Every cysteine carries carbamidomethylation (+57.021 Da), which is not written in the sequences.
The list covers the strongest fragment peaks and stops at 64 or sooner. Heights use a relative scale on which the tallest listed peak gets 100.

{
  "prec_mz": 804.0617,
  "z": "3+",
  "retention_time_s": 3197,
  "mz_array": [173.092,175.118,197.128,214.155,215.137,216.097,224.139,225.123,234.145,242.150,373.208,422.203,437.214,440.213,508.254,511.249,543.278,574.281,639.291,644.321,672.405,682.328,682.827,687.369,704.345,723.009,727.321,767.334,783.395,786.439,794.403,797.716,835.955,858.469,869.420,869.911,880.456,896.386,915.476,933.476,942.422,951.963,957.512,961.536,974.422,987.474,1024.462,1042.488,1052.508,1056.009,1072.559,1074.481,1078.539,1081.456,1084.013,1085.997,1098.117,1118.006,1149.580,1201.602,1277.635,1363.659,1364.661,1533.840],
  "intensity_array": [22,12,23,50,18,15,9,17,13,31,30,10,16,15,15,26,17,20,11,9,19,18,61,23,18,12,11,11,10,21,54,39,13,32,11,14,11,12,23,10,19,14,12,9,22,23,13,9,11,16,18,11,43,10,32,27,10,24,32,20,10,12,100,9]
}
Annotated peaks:
b4 437.21
b5 508.25
b6 639.29
y6 672.41
y19(3+) 704.35
b13(2+) 727.32
y8 858.47
b8 896.39
y17(2+) 951.96
y18(2+) 987.47
b9 1024.46
y19(2+) 1056.01
y10 1072.56
b10 1081.46
y11 1201.60
Possible sequences:
1. DAIHAMQEQGKEDVADGQLNIK, 99%
Mods: none
Chemical formula: C100H164N30O37S
Precursor error: +1.6 ppm
Intensity explained: 19%
Precursor neutral mass: 2409.163 Da
Probable co-eluting peptide: QISQAYEVLSNPEK, charge 2, m/z 803.41; its peaks: b2 242.15, y3 373.21, y5 574.28, y6 687.37, y7 786.44, y8 915.48, y9 1078.54, y10 1149.58, y11 1277.64, y12 1364.66

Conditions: In terms of species, the sample is from Nasonia vitripennis. Digestion of the proteins employed trypsin. Measured on Q Exactive HF.